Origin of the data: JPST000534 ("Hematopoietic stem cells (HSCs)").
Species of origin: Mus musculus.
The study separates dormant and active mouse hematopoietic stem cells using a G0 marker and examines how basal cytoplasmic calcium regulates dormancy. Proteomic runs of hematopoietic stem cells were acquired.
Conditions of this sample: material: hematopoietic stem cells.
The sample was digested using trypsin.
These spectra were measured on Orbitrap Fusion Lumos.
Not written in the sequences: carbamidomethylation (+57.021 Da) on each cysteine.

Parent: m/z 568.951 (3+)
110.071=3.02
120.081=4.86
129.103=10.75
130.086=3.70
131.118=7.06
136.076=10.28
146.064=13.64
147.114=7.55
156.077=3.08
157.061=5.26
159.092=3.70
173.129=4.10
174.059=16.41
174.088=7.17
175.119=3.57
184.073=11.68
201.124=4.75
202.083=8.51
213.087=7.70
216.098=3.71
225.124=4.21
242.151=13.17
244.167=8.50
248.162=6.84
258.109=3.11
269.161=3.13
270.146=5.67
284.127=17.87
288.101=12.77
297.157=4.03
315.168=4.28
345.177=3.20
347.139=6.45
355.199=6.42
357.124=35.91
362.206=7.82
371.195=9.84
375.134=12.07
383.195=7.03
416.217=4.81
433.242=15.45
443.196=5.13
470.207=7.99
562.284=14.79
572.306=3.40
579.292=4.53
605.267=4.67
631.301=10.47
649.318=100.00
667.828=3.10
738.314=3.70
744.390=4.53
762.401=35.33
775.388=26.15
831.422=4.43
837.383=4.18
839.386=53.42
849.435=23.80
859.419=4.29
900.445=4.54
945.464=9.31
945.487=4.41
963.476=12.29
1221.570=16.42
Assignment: LQELPDAVPHGEM(ox)PR
ID confidence: 99%
Modified residues: oxidation on M13
Calculated mass: 1703.8301 Da
Explained intensity: 28%
Bonds covered: 7 of 14
Protein: DNA replication licensing factor MCM5 (Mcm5, P49718)
Order not shown by the fragments: L1-Q2, P5-V8, P9-H10, E12-P14
Assignments: H immonium at 110.071, y1 at 175.119, b2-NH3 at 225.124, b2 at 242.151, int PDA at 284.127, b3 at 371.195, int PDAV at 383.195, b11 2+ at 579.292, y5 at 605.267, y12 2+ at 667.828, y7-CH4SO at 775.388, y7 at 839.386, b8-NH3 at 849.435, b9-H2O at 945.487, y11 at 1221.570